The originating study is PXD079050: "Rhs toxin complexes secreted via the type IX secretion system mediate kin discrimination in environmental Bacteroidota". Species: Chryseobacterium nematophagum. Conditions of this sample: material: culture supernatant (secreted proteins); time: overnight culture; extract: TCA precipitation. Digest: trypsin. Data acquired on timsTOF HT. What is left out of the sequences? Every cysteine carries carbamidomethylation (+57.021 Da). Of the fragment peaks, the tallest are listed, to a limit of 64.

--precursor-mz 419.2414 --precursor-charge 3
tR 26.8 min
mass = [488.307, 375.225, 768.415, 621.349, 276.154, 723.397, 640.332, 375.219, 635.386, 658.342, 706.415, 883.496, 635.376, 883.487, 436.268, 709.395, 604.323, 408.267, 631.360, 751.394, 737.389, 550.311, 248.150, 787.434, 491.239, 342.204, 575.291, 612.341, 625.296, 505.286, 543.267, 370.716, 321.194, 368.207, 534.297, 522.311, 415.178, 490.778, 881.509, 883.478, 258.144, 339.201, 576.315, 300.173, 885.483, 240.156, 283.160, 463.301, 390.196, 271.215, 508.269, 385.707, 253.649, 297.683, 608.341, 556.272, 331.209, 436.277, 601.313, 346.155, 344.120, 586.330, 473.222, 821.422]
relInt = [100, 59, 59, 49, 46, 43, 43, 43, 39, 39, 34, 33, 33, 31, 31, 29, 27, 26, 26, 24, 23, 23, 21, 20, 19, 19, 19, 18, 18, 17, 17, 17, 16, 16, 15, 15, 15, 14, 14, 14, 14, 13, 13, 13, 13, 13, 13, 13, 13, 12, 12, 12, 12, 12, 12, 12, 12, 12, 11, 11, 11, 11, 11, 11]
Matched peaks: 276.154 (y2+ +EK), 375.225 (y3+ +V), 488.307 (y4+ +I), 635.376 (y5+ +F), 706.415 (y6+ +A), 436.268 (b4+), 550.311 (b5+ +N), 621.349 (b6+ +A), 768.415 (b7+ +F), 881.509 (b8+ +I), 258.144 (y2-H2O+), 248.150 (b2-H2O+), 604.323 (b6-NH3+), 751.394 (b7-NH3+), 342.204 (IVE internal)
ID: HKGINAFIVEK [90%]
PTMs: none; Calculated mass: 1254.7085 Da; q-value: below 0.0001; Residues whose order the peaks leave open: H1-I4, E10-K11